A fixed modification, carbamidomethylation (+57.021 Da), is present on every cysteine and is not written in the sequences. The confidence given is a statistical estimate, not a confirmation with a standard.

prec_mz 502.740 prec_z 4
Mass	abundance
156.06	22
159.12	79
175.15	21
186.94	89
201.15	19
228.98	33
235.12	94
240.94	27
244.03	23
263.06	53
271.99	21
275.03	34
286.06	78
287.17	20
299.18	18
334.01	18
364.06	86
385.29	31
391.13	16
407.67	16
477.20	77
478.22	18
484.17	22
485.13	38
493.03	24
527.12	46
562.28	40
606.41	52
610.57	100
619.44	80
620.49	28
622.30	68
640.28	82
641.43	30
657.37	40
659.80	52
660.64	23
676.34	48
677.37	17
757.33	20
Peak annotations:
156.06  y1
364.06  y3
477.20  y4
606.41  y5
562.28  y10^2
676.34  y12^2
657.37  b6
275.03  y2-H2O
757.33  b14-H2O^2
478.22  y4 iso1
Potential peptides: {"QTDKAILDSEDDAELAHH": 0.90}
Mods: none; Molecular formula: C83H130N24O34; Calculated monoisotopic mass: 2006.9181 Da; Matched intensity: 26%; Cleavages seen: 6 of 17; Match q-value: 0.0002; Species: Escherichia coli; Observed mass: 2006.931 Da; Order not shown by the fragments: Q1-I6, L7-D8, S9-A13, A16-H17

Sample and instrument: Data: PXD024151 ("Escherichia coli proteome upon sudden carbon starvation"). Sampled organism(s): Escherichia coli. The sample: material: cells. For digestion, trypsin was used. The spectra come from LTQ Orbitrap Elite, and fragmentation was by CID. MS2 resolution: low (0.5 m/z tolerance).